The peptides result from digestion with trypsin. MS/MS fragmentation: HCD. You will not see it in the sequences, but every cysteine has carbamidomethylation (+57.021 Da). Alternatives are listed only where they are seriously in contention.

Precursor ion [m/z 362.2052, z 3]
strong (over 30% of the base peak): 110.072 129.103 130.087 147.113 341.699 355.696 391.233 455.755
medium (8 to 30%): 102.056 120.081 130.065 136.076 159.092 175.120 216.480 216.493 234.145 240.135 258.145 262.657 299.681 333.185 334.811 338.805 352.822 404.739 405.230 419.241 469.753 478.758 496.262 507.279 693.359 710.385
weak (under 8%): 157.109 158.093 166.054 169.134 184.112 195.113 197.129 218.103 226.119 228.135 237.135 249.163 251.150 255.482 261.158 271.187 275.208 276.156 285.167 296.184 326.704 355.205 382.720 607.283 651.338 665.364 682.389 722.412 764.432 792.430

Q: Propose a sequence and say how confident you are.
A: RRPGGWVEK, probability 99%

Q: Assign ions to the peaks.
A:
imm. E 102.056
y1-18 129.103
y1-17 130.087
y1 147.113
b2^2 157.109
imm. W 159.092
b4^2 234.145
y2-18 258.145
b5^2 262.657
y2 276.156
b2-17 296.184
b6^2 355.696
b7^2 405.230
b8^2 469.753
b5-17 507.279
a6 682.389
b6-17 693.359
b6 710.385
b7-17 792.430

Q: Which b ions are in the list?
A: b2, b4, b5, b6, b7 and b8.

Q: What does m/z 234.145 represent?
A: The peak at m/z 234.145 comes from b4^2, that is, the first 4 residues (RRPG), charge 2+.

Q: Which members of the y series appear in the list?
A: y1 and y2.